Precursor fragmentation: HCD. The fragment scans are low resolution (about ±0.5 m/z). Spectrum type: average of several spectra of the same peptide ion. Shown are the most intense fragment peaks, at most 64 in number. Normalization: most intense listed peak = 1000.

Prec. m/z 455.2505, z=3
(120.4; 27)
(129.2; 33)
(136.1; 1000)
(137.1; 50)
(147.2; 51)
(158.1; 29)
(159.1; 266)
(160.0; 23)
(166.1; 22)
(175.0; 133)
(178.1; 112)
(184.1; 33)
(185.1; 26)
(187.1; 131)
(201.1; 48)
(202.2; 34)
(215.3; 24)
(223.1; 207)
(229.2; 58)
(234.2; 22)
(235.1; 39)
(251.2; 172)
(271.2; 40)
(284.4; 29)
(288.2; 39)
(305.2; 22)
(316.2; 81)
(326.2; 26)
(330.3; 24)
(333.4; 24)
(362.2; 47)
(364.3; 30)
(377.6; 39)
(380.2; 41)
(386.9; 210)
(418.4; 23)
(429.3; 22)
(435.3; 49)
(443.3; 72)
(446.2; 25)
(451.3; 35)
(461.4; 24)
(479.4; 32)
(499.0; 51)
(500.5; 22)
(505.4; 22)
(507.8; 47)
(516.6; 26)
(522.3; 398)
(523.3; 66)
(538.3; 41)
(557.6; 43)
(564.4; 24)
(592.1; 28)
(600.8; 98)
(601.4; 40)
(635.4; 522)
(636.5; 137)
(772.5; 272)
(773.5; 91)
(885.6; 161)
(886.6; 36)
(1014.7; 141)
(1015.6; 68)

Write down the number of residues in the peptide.
Residues: 11.

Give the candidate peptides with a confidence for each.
{"YSVELHLSFLR": 0.99}

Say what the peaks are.
136.1 → imm(Y)
635.4 → y5
522.3 → y4
772.5 → y6
386.9 → y6^2
223.1 → a2
251.2 → b2
885.6 → y7
1014.7 → y8
636.5 → y5 isotope
175.0 → y1
600.8 → y10^2
773.5 → y6 isotope
443.3 → y7^2
1015.6 → y8 isotope
523.3 → y4 isotope
435.3 → y3
557.6 → y9^2
271.2 → y2-NH3
288.2 → y2
886.6 → y7 isotope
479.4 → b4
158.1 → y1-NH3

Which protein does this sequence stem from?
FACT complex subunit SSRP1 (SSRP1, Q9LEF5), residues 223 to 233.

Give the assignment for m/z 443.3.
That peak, m/z 443.3, is y7^2: the last 7 residues (LHLSFLR), charge 2+.

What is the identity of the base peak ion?
The ion at m/z 136.1 is imm(Y), corresponding to the immonium ion of tyrosine.